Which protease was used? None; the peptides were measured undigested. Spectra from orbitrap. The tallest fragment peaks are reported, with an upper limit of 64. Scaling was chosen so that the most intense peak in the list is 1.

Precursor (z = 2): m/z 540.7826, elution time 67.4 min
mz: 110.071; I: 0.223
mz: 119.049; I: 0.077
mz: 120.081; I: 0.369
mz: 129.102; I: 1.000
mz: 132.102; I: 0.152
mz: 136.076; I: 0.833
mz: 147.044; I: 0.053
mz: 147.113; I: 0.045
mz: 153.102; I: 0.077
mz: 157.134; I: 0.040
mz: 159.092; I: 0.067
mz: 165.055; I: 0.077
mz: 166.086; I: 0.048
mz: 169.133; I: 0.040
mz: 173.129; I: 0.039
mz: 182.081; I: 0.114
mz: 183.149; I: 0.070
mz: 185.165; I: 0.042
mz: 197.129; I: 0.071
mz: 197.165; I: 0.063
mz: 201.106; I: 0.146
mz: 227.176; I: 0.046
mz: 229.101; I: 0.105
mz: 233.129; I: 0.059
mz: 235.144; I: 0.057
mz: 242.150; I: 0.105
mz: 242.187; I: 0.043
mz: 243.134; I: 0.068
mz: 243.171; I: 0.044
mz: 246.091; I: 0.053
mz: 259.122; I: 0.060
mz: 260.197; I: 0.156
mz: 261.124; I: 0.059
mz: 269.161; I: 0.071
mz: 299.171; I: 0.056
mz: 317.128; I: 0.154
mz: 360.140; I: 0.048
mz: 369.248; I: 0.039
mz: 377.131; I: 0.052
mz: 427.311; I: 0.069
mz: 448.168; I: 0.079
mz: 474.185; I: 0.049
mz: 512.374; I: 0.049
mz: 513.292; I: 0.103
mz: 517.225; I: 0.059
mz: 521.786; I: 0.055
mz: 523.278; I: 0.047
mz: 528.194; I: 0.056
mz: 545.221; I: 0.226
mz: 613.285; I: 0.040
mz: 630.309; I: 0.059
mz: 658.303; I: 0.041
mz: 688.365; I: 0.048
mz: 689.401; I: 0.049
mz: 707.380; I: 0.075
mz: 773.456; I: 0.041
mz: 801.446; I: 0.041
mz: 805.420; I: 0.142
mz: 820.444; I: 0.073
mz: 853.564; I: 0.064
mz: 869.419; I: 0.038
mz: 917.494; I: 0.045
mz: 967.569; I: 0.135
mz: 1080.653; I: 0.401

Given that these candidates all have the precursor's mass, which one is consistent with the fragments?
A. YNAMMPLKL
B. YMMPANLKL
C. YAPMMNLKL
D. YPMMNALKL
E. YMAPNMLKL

The answer is D. Count of matched b and y ions: 3 for A, 3 for B, 3 for C, 6 for D and 3 for E.

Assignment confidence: secure
Explained peaks: [(136.076, "imm Y"), (545.221, "PMMNA internal"), (260.197, "y2"), (317.128, "MNA internal"), (132.102, "y1"), (448.168, "MMNA internal"), (820.444, "y7"), (233.129, "a2"), (261.124, "b2"), (299.171, "NAL internal"), (377.131, "MMN internal"), (474.185, "PMMN internal"), (689.401, "y6"), (360.140, "PMM internal"), (917.494, "y8"), (243.171, "y2-NH3"), (242.187, "y2-H2O"), (658.303, "PMMNAL internal")]